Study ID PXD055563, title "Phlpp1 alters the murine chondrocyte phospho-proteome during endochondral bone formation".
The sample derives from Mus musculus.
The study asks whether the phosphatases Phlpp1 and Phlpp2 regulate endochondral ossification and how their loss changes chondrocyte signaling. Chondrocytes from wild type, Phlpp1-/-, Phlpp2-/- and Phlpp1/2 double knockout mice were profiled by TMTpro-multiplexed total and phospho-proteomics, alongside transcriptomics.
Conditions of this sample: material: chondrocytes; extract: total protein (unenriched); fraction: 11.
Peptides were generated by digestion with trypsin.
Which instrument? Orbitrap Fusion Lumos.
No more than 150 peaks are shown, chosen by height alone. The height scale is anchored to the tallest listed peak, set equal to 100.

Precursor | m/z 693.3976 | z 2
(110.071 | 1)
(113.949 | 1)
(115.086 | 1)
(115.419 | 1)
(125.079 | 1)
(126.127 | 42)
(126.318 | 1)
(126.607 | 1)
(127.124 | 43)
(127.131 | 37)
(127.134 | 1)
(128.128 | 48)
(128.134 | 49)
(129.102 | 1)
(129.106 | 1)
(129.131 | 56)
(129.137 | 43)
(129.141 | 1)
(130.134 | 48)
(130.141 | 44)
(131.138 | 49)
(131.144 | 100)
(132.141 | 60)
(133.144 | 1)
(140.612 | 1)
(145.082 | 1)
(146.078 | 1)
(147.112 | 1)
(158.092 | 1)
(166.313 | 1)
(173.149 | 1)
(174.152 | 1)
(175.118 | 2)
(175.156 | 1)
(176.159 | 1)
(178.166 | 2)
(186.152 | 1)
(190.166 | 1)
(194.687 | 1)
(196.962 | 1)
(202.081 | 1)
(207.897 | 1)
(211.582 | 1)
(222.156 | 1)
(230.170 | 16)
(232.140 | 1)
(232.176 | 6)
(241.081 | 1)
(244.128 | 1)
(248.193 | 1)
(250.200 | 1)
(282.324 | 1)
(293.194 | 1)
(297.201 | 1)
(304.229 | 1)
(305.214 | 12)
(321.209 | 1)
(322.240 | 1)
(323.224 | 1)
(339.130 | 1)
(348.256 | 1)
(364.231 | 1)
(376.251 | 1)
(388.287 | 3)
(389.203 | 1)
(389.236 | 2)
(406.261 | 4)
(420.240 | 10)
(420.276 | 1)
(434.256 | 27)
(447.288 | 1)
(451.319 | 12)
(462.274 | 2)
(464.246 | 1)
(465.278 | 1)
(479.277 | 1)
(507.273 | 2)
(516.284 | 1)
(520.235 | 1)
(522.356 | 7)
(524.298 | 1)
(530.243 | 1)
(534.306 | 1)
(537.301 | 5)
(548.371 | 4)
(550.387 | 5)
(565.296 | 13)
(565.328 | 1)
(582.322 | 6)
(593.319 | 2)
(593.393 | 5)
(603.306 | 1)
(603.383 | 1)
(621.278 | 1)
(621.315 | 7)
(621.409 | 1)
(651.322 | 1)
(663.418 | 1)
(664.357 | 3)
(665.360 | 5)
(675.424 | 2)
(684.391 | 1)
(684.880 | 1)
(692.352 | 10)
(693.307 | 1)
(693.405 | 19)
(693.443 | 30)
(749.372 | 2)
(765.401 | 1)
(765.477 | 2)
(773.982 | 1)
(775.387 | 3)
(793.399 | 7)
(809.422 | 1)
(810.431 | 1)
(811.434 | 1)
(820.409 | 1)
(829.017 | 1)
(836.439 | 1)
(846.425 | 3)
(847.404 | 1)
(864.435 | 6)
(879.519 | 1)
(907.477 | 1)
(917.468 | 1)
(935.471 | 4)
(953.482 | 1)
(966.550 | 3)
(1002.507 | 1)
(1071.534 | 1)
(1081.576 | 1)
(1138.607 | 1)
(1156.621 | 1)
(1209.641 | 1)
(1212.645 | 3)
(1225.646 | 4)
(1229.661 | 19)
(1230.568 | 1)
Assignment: [+304.2071]-DSNATAAK[+304.2071] [firm]
Mass error: -0.1 ppm | Backbone bonds with an ion: 6 of 7 | Protein: Protein SDA1 homolog (Sdad1, Q80UZ2) | Protein positions: 171-178 | Species: Mus musculus | Measured neutral mass: 1384.781 Da | Residues whose order the peaks leave open: A4-T5
Peaks accounted for:
tag reporter: 126.127
tag reporter: 127.124
tag reporter: 127.131
tag reporter: 127.134
tag reporter: 128.128
tag reporter: 128.134
tag reporter: 129.131
tag reporter: 129.137
tag reporter: 129.141
tag reporter: 130.134
tag reporter: 130.141
tag reporter: 131.138
tag reporter: 131.144
tag reporter: 132.141
tag reporter: 133.144
internal ATA: 244.128
whole tag: 305.214
b(1): 420.240
y(1): 451.319
a(2): 479.277
b(2): 507.273
y(2): 522.356
a(3): 593.319
y(3): 593.393
b(3)-H2O: 603.306
b(3): 621.315
precursor-H2O++: 684.391
precursor-NH3++: 684.880
a(5): 765.401
y(5): 765.477
b(5)-H2O: 775.387
b(5): 793.399
a(6): 836.439
b(6)-H2O: 846.425
b(6)-NH3: 847.404
b(6): 864.435
y(6): 879.519
a(7): 907.477
b(7)-H2O: 917.468
b(7): 935.471
y(7): 966.550